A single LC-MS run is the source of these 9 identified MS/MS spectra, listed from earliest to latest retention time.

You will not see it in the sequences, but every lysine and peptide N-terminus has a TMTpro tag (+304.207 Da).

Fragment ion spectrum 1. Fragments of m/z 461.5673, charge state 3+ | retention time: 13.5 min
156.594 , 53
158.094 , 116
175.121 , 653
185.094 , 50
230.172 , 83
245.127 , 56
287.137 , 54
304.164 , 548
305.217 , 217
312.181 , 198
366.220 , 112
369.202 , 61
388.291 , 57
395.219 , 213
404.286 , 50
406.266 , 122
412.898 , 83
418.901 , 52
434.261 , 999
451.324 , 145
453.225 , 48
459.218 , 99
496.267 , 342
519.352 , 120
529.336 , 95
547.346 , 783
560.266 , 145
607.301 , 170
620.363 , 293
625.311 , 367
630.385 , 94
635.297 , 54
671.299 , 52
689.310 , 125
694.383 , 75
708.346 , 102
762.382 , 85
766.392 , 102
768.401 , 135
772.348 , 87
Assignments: 156.594 y2++, 158.094 y1-NH3+, 175.121 y1+, 305.217 whole tag, 312.181 y2+, 395.219 y3-CH4SO+, 406.266 a1+, 434.261 b1+, 459.218 y3+, 496.267 y4-CH4SO+, 519.352 a2+, 529.336 b2-H2O+, 547.346 b2+, 560.266 y4+, 625.311 y5-CH4SO+, 630.385 b3-CH4SO+, 671.299 y5-H2O+, 689.310 y5+, 694.383 b3+, 772.348 y6-CH4SO+
Hits:
- ELM[Oxidation]ETM[Oxidation]HR: 0.99

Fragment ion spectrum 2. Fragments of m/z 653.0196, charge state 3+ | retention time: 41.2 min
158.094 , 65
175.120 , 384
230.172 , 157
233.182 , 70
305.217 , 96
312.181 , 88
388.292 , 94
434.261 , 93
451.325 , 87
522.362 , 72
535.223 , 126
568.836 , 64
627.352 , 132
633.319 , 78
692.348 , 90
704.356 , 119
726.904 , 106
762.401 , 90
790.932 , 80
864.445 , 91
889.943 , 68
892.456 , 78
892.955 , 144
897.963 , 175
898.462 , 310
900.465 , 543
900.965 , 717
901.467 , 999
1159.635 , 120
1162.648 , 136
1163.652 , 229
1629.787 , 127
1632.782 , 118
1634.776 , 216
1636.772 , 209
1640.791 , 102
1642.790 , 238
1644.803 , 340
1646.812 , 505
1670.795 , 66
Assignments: 158.094 y1-NH3+, 175.120 y1+, 305.217 whole tag, 434.261 b1+, 568.836 y7++, 627.352 b5++, 633.319 y5+, 692.348 b3+, 704.356 y6+, 726.904 b7++, 762.401 y10++, 790.932 b8++
Hits:
- EEEEKAQQMAR: 0.99

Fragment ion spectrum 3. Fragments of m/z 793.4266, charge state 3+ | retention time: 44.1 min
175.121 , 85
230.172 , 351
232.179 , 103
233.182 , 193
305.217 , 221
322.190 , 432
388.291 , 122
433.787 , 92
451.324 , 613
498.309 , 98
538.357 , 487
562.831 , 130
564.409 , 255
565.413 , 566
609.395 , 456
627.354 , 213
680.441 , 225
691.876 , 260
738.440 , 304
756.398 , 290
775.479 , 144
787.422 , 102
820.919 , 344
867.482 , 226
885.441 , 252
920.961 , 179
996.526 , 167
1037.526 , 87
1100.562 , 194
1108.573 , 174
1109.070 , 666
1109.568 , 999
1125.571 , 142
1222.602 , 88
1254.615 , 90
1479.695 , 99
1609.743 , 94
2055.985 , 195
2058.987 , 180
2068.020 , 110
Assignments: 305.217 whole tag, 433.787 b2++, 451.324 y1+, 498.309 b3++, 538.357 y2+, 562.831 b4++, 609.395 y3+, 627.354 b5++, 691.876 b6++, 738.440 y4+, 756.398 b7++, 787.422 p-H2O+++, 820.919 b8++, 867.482 y5+, 885.441 b9++, 920.961 b10++, 996.526 y6+, 1125.571 y7+, 1254.615 y8+
Hits:
- KEEEEEEEEASK: 0.99

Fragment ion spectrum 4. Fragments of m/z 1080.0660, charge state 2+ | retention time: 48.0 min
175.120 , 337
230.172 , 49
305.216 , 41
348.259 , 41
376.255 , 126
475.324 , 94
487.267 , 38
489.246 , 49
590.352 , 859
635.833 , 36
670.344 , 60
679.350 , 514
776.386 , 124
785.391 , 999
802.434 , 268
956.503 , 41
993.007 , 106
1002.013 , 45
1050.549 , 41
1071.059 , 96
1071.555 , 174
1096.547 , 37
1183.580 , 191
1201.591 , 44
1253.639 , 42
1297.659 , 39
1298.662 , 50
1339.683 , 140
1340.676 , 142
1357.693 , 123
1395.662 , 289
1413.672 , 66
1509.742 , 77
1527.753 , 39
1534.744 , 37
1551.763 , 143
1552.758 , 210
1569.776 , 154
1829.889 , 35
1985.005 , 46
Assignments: 175.120 y1+, 305.216 whole tag, 348.259 a1+, 376.255 b1+, 475.324 b2+, 487.267 y9++, 489.246 y4+, 590.352 b3+, 635.833 y12++, 670.344 y13-H2O++, 679.350 y13++, 776.386 y15-H2O++, 785.391 y15++, 802.434 b5+, 956.503 y9-NH3+, 993.007 b17++, 1071.059 p-H2O++, 1071.555 p-NH3++, 1253.639 y12-NH3+, 1339.683 y13-H2O+, 1340.676 y13-NH3+, 1357.693 y13+, 1551.763 y15-H2O+, 1552.758 y15-NH3+, 1569.776 y15+, 1985.005 b17+
Hits:
- AVDPDSPAEASGLRAQDR: 0.90

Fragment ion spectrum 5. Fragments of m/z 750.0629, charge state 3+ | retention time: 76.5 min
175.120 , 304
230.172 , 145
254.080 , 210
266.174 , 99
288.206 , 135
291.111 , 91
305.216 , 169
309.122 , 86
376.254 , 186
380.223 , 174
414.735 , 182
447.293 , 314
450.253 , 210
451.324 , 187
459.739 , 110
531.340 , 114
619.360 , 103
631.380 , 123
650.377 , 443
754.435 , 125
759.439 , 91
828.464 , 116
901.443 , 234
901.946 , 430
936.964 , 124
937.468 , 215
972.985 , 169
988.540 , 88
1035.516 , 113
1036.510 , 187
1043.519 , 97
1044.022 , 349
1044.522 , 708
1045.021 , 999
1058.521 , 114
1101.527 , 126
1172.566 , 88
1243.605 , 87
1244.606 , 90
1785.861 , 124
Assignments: 175.120 y1+, 266.174 y4++, 288.206 y2+, 305.216 whole tag, 376.254 b1+, 447.293 b2+, 459.739 y7++, 531.340 y4+, 631.380 b4+, 759.439 b6+, 828.464 b7-H2O+, 901.443 y18++, 901.946 y18++ M+1, 936.964 y19++, 937.468 y19++ M+1, 988.540 b9+, 1101.527 y9-NH3+, 1172.566 y10-NH3+, 1243.605 y11-NH3+, 1244.606 y11-NH3+ M+1
Hits:
- AAPSAGSAAAAAEEEESRLR: 0.90

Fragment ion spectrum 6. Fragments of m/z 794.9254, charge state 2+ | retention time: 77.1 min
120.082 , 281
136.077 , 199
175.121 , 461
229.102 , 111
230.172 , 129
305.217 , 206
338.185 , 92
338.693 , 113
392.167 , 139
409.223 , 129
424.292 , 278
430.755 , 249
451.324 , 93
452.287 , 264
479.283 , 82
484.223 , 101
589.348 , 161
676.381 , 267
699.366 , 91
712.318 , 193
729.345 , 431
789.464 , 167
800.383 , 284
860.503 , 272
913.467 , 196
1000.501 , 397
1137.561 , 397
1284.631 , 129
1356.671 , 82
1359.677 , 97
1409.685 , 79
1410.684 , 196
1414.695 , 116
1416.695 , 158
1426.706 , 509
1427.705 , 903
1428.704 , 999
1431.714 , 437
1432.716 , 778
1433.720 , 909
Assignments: 120.082 F immonium, 136.077 Y immonium, 175.121 y1+, 229.102 int. PM, 305.217 whole tag, 338.185 y2+, 392.167 int. PMY, 409.223 int. HSLA, 424.292 a1+, 430.755 b5++, 452.287 b1+, 479.283 b6++, 484.223 y3-NH3+, 589.348 b2+, 676.381 b3+, 712.318 y5-NH3+, 729.345 y5+, 789.464 b4+, 800.383 y6+, 860.503 b5+, 913.467 y7+, 1000.501 y8+, 1137.561 y9+
Hits:
- FHSLAPMYYR: 0.99

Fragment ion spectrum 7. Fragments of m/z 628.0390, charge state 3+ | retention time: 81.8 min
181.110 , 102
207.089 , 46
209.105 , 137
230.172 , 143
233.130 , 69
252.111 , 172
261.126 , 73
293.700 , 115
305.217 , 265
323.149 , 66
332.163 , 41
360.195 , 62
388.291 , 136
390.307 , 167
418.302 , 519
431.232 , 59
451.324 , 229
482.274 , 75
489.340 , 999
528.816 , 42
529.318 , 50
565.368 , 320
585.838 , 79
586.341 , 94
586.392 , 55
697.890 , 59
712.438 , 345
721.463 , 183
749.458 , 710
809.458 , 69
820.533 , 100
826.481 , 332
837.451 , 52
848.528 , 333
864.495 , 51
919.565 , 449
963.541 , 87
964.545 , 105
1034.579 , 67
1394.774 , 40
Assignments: 181.110 int. AH-CO, 209.105 int. AH, 233.130 int. PY-CO, 252.111 int. HN, 261.126 int. PY, 305.217 whole tag, 323.149 int. AHN, 332.163 int. APY, 360.195 int. PYV, 390.307 a1+, 418.302 b1+, 431.232 int. APYV, 451.324 y1+, 482.274 y5++, 489.340 b2+, 528.816 b7++, 529.318 b7++ M+1, 565.368 y2+, 585.838 b8++, 586.341 b8++ M+1, 586.392 b3+, 712.438 y3+, 721.463 a4+, 749.458 b4+, 809.458 y4-NH3+, 820.533 a5+, 826.481 y4+, 848.528 b5+, 919.565 b6+, 963.541 y5+, 964.545 y5+ M+1, 1034.579 y6+
Hits:
- IAPYVAHNFNK: 0.99

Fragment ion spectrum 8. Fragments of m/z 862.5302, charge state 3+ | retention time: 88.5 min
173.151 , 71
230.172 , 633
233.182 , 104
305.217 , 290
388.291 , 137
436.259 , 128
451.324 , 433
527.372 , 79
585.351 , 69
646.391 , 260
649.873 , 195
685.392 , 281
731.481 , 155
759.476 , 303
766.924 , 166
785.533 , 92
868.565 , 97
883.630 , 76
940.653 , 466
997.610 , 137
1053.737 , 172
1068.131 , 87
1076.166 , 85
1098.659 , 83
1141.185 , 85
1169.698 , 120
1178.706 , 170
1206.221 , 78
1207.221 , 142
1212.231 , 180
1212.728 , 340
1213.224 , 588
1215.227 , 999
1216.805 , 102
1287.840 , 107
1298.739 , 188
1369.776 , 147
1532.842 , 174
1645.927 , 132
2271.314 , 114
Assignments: 305.217 whole tag, 436.259 b1+, 451.324 y1+, 527.372 y4++, 585.351 b5++, 649.873 b6++, 685.392 b7++, 766.924 b8++, 868.565 b2+, 883.630 y2+, 940.653 y3+, 997.610 b3+, 1053.737 y4+, 1068.131 b11++, 1098.659 b4+, 1169.698 b5+, 1216.805 y5+, 1287.840 y6+, 1298.739 b6+, 1369.776 b7+, 1532.842 b8+, 1645.927 b9+
Hits:
- MKETAEAYLGKK: 0.99

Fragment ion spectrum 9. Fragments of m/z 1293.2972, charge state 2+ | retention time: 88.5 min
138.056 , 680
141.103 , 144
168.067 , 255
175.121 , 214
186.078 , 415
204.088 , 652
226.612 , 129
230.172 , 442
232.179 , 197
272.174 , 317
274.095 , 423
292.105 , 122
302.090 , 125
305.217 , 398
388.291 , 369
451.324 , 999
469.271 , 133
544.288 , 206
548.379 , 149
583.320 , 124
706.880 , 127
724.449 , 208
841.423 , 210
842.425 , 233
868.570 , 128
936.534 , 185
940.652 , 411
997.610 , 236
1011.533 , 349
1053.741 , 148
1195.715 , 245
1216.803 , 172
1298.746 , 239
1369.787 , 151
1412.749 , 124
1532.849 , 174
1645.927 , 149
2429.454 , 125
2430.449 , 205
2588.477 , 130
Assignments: 305.217 whole tag, 451.324 y1+, 868.570 b2+, 940.652 y3+, 997.610 b3+, 1053.741 y4+, 1216.803 y5+, 1298.746 b6+, 1369.787 b7+, 1532.849 b8+, 1645.927 b9+
Hits:
- MKETAEAYLGKK: 0.90

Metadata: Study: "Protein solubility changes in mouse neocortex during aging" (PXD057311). The sample was prepared from Mus musculus. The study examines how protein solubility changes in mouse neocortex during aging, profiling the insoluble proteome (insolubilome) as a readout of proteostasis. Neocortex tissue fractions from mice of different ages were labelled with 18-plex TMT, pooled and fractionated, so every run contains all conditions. The sample: run type: fraction series; material: neocortex; fraction: basic pH fraction 30. Protein digestion was performed with trypsin. Run on Orbitrap Exploris 480, fragmented with HCD.